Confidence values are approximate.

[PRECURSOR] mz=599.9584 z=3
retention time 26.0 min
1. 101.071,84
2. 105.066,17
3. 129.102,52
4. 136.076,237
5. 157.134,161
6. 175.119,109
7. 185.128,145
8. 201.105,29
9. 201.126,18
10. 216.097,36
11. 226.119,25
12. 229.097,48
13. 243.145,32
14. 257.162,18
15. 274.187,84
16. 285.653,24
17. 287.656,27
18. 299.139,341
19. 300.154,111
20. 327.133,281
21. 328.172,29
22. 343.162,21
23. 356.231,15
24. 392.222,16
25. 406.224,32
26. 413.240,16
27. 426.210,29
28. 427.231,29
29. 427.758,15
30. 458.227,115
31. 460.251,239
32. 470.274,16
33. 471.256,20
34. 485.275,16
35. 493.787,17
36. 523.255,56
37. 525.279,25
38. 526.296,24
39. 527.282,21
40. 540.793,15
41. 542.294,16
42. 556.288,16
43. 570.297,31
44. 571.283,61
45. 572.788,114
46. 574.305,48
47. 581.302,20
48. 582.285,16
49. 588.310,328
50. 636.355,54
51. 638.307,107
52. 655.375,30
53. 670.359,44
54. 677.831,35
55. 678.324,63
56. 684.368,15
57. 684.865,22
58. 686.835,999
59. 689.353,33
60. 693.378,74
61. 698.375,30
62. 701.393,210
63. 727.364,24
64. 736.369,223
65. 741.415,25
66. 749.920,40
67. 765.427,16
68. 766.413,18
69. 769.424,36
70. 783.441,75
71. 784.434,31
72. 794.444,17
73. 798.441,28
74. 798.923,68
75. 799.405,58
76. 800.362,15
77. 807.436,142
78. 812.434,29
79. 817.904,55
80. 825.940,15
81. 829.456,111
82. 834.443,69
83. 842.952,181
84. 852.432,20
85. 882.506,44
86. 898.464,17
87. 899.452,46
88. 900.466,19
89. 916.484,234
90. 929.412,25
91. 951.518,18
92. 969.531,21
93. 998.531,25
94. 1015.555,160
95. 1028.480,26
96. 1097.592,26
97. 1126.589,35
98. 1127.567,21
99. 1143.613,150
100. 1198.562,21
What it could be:
1. YYVPMVVEQDGRGER, almost certain, 99%
Mods: none | Molecular formula: C78H120N22O25S | Theoretical neutral mass: 1796.8516 Da | Matched intensity: 42% | Bonds covered: 8 of 14 | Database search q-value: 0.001 | From protein: ATP-dependent Clp protease proteolytic subunit (clpP, B2UQZ2) | Location: 15-29 | Order not fixed by the main ion series: E8-D10, G11-E14
Annotation: 101.07 [Imm-Q]; 136.08 [Imm-Y]; 175.12 [y1]; 287.66 [y5(2+)]; 299.14 [a2]; 327.13 [b2]; 458.23 [y12(3+)]; 523.26 [b4]; 572.79 [y10(2+)]; 574.31 [y5]; 638.31 [y11(2+)]; 677.83 [y12-H2O(2+)]; 678.32 [y12-NH3(2+)]; 686.84 [y12(2+)]; 727.36 [y13-H2O(2+)]; 736.37 [y13(2+)]; 800.36 [y7-NH3]; 817.90 [y14(2+)]; 852.43 [b7]; 929.41 [y8-NH3]; 1028.48 [y9-NH3]

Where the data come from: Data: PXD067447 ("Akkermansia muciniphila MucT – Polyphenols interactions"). The sample was obtained from Akkermansia muciniphila ATCC BAA-835. Conditions of this sample: strain: MucT (ATCC BAA-835); material: cells; medium: basal medium; treatment: vehicle control; time: 21 h. Enzyme: trypsin. Acquired on Orbitrap Exploris 480 with HCD.